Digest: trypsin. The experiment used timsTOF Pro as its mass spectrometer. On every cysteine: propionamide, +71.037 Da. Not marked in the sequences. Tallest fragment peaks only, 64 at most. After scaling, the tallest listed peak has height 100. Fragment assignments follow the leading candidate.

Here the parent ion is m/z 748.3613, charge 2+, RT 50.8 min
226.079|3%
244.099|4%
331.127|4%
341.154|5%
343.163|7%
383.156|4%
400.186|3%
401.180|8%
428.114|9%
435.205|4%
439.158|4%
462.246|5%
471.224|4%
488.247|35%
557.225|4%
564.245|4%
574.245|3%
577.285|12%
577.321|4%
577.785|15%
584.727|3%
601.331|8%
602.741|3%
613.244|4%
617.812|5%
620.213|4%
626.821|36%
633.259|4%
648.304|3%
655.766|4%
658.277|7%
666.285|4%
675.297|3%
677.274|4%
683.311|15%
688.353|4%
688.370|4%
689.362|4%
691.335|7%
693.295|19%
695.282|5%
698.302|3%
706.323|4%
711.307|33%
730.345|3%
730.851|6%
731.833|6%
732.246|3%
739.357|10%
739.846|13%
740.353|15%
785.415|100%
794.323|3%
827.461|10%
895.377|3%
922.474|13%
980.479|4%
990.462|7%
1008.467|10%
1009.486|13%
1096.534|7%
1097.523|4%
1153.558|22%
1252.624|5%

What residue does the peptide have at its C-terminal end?
That is arginine (R).

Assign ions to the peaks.
m/z 488.247: y4
m/z 601.331: y5
m/z 688.370: y6
m/z 785.415: y7
m/z 922.474: y8
m/z 1096.534: y10
m/z 1153.558: y11
m/z 577.285: y11 2+
m/z 1252.624: y12
m/z 626.821: y12 2+
m/z 691.335: y13 2+
m/z 343.163: b3
m/z 400.186: b4
m/z 574.245: b6
m/z 711.307: b7
m/z 895.377: b9
m/z 1008.467: b10
m/z 471.224: y4-NH3
m/z 617.812: y12-H2O 2+
m/z 226.079: b2-H2O
m/z 383.156: b4-NH3
m/z 557.225: b6-NH3
m/z 693.295: b7-H2O
m/z 990.462: b10-H2O
m/z 683.311: a7
m/z 980.479: a10
m/z 739.357: precursor-H2O 2+
m/z 739.846: precursor-NH3 2+
m/z 577.785: y11 2+ M+1
m/z 740.353: precursor-NH3 2+ M+1

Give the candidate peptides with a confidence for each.
* NEVGSSHPSLPSER, 99%